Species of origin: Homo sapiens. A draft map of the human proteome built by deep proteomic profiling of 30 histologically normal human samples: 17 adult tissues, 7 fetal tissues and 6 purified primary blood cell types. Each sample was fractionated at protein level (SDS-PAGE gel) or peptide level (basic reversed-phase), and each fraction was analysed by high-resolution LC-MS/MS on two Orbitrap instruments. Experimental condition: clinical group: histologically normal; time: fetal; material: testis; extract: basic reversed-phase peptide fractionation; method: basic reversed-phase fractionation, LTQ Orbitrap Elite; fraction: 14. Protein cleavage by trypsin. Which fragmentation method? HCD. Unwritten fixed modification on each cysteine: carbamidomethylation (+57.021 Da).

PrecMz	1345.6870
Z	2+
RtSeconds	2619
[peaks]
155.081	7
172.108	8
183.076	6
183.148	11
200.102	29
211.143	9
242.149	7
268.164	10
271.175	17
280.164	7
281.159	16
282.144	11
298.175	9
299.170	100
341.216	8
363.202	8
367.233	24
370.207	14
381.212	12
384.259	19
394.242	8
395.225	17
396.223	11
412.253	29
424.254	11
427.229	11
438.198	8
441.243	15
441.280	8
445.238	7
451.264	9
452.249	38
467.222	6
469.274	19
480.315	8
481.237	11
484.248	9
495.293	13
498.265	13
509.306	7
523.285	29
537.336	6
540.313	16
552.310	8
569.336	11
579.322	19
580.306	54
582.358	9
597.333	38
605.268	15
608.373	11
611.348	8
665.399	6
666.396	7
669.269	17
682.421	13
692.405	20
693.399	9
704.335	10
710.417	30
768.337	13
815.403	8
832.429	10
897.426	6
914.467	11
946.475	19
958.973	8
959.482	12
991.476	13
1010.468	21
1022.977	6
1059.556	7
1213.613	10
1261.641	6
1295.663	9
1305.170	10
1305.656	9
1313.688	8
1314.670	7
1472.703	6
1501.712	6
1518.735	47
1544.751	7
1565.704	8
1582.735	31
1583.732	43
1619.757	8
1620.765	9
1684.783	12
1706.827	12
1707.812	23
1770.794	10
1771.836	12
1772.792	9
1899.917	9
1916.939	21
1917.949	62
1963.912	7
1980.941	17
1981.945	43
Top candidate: QAVLGAGLPISTPCTTINKVCASGM(ox)K, 0.99
Formula: C113H196N32O37S3 | Theoretical neutral mass: 2689.3601 Da | Explained intensity: 63% | Backbone bonds with an ion: 13 of 25 | Residues the ladder does not order: Q1-A2, P9-I10, S11-T12, P13-I17, N18-K19, C21-A22, S23-K26
Peak annotations: 172.11 -> a_2, 183.08 -> b_2-NH3, 183.15 -> internal LP-CO, 200.10 -> b_2, 211.14 -> internal LP, 242.15 -> internal LGA, 268.16 -> internal GLP, 271.18 -> a_3, 280.16 -> internal PIS-H2O, 281.16 -> b_3-H2O, 282.14 -> b_3-NH3, 298.18 -> internal PIS, 299.17 -> b_3, 341.22 -> internal AVLG, 384.26 -> a_4, 394.24 -> b_4-H2O, 395.23 -> b_4-NH3, 412.25 -> b_4, 438.20 -> y_4, 441.28 -> a_5, 445.24 -> y_5-CH4SO, 451.26 -> b_5-H2O, 452.25 -> b_5-NH3, 469.27 -> b_5, 523.29 -> b_6-NH3, 540.31 -> b_6, 569.34 -> a_7, 579.32 -> b_7-H2O, 580.31 -> b_7-NH3, 597.33 -> b_7, 605.27 -> y_6-CH4SO, 669.27 -> y_6, 682.42 -> a_8, 692.41 -> b_8-H2O, 693.40 -> b_8-NH3, 704.34 -> y_7-CH4SO, 710.42 -> b_8, 768.34 -> y_7, 832.43 -> y_8-CH4SO, 946.48 -> y_9-CH4SO, 1010.47 -> y_9, 1059.56 -> y_10-CH4SO, 1313.69 -> parent-CH4SO 2+, 1518.74 -> y_14-CH4SO, 1565.70 -> y_14-NH3, 1582.74 -> y_14, 1583.73 -> y_14 isotope, 1770.79 -> y_16, 1916.94 -> y_18-CH4SO, 1963.91 -> y_18-NH3, 1980.94 -> y_18